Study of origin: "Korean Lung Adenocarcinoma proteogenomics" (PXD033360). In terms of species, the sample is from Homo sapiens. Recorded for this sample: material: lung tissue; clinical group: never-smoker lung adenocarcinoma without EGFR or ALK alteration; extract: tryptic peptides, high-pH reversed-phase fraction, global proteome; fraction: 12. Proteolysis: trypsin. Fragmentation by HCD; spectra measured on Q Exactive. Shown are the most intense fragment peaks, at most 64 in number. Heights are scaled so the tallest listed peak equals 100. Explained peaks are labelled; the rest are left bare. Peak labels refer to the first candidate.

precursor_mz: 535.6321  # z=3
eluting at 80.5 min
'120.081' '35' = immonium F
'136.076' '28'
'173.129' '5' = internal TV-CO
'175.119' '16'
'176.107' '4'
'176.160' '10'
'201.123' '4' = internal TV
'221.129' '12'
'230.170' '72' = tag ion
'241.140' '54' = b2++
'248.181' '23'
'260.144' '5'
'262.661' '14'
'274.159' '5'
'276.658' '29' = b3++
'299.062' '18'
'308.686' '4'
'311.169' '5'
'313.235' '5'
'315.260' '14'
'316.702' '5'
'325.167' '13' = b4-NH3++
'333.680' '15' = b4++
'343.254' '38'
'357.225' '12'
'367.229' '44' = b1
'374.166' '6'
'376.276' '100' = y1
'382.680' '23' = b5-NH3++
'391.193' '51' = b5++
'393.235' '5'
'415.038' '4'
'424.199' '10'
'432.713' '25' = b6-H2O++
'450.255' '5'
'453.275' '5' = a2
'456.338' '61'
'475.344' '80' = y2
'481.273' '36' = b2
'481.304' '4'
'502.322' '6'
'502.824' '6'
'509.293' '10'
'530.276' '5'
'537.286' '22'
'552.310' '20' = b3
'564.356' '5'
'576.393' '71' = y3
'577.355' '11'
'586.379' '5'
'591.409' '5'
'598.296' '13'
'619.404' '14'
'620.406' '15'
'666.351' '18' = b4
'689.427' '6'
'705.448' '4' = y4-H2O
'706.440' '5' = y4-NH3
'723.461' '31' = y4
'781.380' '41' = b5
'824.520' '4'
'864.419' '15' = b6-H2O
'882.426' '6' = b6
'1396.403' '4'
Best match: [TMT6plex]-HNANDTFTVK[TMT6plex]
ID confidence: 99%
PTMs: a TMT 6/10/11-plex tag on the N-terminus and a TMT 6/10/11-plex tag on K10 | Formula: C65[13C]8H115N17[15N]2O21 | Theoretical neutral mass: 1603.8724 Da | Precursor mass error: +1.3 ppm | Explained intensity: 64% | Protein: Filamin-B (FLNB, O75369) | Protein's organism: Homo sapiens | Measured neutral mass: 1603.874 Da | Order taken from the database: none